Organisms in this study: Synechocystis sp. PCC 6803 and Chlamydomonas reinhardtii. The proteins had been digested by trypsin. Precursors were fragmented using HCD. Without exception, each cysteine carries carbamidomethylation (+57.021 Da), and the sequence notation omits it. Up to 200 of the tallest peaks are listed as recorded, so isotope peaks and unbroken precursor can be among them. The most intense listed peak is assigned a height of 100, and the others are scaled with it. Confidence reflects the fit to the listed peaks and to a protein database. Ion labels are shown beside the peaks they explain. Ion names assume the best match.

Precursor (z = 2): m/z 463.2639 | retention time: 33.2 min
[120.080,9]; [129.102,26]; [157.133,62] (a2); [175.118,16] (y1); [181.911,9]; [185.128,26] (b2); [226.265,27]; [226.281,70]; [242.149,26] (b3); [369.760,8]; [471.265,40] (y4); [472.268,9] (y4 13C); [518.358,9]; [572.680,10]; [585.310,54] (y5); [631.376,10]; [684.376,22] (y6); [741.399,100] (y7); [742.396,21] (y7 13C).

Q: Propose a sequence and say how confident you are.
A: ALGVNPAQR
Confidence in the match: very high

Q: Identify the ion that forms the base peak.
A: m/z: 741.399 | Ion: y7 | Description: the last 7 residues (GVNPAQR), charge 1+

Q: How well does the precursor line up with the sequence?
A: m/z calculated: 463.2643. Resulting error: -0.9 ppm.

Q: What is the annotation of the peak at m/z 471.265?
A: You are looking at y4 at m/z 471.265, which corresponds to the last 4 residues (PAQR), charge 1+.